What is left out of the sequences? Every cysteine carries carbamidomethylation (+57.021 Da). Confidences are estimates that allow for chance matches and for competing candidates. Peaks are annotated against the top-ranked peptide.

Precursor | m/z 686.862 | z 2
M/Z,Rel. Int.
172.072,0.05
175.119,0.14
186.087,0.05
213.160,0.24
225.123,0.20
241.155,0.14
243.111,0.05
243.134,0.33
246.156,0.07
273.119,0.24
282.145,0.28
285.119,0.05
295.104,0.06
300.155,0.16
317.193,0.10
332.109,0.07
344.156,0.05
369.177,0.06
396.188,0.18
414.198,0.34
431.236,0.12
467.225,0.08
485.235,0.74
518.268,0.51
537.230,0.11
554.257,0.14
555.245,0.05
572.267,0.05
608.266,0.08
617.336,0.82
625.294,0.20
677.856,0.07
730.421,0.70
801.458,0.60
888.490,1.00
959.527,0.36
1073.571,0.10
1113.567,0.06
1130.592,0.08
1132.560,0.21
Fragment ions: y9 888.490, y6 617.336, b5 485.235, y7 730.421, y8 801.458, y5 518.268, y10 959.527, b4 414.198, b2 243.134, b3-H2O 282.145, int TGN 273.119, int IV 213.160, b2-H2O 225.123, b7-H2O 625.294, b4-H2O 396.188, b3 300.155, b6-H2O 554.257, y1 175.119, y4 431.236, y11 1073.571, y3 317.193, b5-H2O 467.225, y12 1130.592, p-H2O²⁺ 677.856, y2 246.156, y12-NH3 1113.567, b6-NH3 555.245, int GN 172.072, int GNA 243.111, int TGNA 344.156, b6 572.267, int NA 186.087
Proposed peptides:
* [Formyl]-ITGNASAIVSNAAR (prob. 0.75)
* IT[Formyl]GNASAIVSNAAR (prob. 0.15)

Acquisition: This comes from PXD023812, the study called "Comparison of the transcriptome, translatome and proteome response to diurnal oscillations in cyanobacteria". The sample under study is from Synechocystis sp. PCC 6803 substr. GT-I. Sample details: strain: PCC 6803 substrain GT-I; material: cells; medium: BG-11; setting: turbidostat photobioreactor, artificial day-night light regime, 7% CO2. Protein digestion was performed with trypsin. Run on Q Exactive HF, fragmented with HCD.